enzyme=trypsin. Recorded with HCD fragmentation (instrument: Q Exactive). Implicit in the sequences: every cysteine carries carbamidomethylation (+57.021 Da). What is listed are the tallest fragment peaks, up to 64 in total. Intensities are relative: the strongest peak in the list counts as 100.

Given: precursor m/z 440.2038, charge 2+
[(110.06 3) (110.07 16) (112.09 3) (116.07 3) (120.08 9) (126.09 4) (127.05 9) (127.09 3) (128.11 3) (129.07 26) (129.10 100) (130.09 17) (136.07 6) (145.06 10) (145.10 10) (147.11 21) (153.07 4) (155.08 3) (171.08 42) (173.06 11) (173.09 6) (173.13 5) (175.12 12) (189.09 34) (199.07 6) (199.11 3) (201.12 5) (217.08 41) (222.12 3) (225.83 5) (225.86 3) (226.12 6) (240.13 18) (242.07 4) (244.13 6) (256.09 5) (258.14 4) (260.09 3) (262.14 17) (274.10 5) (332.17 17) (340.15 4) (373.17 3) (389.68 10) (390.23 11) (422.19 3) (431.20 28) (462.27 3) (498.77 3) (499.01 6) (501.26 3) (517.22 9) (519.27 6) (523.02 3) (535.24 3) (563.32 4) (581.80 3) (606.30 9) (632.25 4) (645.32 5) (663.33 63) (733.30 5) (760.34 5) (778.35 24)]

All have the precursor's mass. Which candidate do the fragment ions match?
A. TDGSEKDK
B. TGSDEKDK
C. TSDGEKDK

The answer is TDGSEKDK, option A.

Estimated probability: 99%
Fragment ions: y(1) (147.11) | y(2) (262.14) | y(3) (390.23) | y(4) (519.27) | y(5) (606.30) | y(6) (663.33) | y(6)++ (332.17) | y(7) (778.35) | y(7)++ (389.68) | b(2) (217.08) | b(3) (274.10) | b(7) (733.30) | y(1)-H2O (129.10) | y(1)-NH3 (130.09) | y(2)-H2O (244.13) | y(4)-H2O (501.26) | y(6)-H2O (645.32) | y(7)-H2O (760.34) | b(2)-H2O (199.07) | b(3)-H2O (256.09) | a(2) (189.09) | parent-H2O++ (431.20) | int GS-H2O (127.05) | int GS (145.06) | int DG (173.06) | int EK-H2O (240.13) | int DGS-H2O (242.07) | int EK (258.14) | int DGS (260.09) | int EKD (373.17)